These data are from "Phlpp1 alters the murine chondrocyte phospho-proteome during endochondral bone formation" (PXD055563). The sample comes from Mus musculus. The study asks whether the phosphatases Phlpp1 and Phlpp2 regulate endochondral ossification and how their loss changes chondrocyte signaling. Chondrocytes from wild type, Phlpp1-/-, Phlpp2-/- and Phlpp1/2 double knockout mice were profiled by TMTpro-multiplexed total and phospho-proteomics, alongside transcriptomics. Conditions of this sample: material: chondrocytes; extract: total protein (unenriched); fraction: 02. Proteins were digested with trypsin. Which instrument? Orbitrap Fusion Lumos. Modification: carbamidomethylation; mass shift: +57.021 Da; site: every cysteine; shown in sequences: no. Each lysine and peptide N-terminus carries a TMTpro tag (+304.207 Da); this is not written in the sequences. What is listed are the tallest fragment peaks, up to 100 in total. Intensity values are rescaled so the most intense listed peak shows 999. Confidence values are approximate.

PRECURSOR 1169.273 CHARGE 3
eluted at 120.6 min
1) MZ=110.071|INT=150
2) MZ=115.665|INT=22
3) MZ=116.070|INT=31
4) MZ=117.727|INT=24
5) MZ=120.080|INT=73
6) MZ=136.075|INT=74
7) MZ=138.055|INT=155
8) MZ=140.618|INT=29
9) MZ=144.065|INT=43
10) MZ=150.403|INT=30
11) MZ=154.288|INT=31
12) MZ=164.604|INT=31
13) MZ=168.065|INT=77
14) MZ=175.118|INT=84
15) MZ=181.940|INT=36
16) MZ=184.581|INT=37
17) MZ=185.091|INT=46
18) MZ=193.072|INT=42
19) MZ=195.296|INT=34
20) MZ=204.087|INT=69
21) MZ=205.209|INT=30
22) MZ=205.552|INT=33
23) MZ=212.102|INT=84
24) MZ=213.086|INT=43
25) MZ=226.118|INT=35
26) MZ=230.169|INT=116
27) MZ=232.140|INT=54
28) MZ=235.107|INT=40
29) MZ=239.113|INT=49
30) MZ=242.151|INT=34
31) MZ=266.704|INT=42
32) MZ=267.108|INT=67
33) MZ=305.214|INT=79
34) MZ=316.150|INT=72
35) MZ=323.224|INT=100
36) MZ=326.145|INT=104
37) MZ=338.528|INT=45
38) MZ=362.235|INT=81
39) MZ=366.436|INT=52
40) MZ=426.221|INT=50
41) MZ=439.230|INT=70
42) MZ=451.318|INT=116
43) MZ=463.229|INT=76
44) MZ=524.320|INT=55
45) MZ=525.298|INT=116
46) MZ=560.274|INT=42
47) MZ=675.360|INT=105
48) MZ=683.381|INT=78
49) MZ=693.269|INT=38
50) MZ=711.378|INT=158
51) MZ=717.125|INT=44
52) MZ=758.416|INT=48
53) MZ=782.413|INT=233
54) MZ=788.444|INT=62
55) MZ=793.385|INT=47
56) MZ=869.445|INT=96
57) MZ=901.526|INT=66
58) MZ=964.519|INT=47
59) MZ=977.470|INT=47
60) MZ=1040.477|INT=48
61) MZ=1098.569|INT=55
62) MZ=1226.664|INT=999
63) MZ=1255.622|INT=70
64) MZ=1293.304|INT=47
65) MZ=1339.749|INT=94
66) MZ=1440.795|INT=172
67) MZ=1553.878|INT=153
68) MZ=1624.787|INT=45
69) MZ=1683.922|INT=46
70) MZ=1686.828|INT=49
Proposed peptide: GYWASLDASTQTTHELTIPNNLIGCIIGR (confident)
Modified residues: only the fixed ones | Molecular formula: C148[13C]7H246N40[15N]2O48S | Theoretical neutral mass: 3504.7996 Da | Bond coverage: 16 of 28 | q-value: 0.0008 | Protein match: Poly(rC)-binding protein 1 (Pcbp1, P60335) | Location: 269-297
Annotated peaks: 110.071 imm. H; 136.075 imm. Y; 164.604 y3-NH3²⁺; 175.118 y1; 212.102 int. PN; 232.140 y2; 239.113 int. TH; 267.108 int. HE; 305.214 tag ion; 316.150 int. SLD; 326.145 int. PNN; 362.235 b1; 439.230 int. IPNN; 525.298 b2; 675.360 y6; 683.381 a3; 711.378 b3; 782.413 b4; 788.444 y7; 869.445 b5; 901.526 y8; 964.519 b6-H2O; 1226.664 y11; 1255.622 b9; 1339.749 y12; 1440.795 y13; 1553.878 y14; 1686.828 b13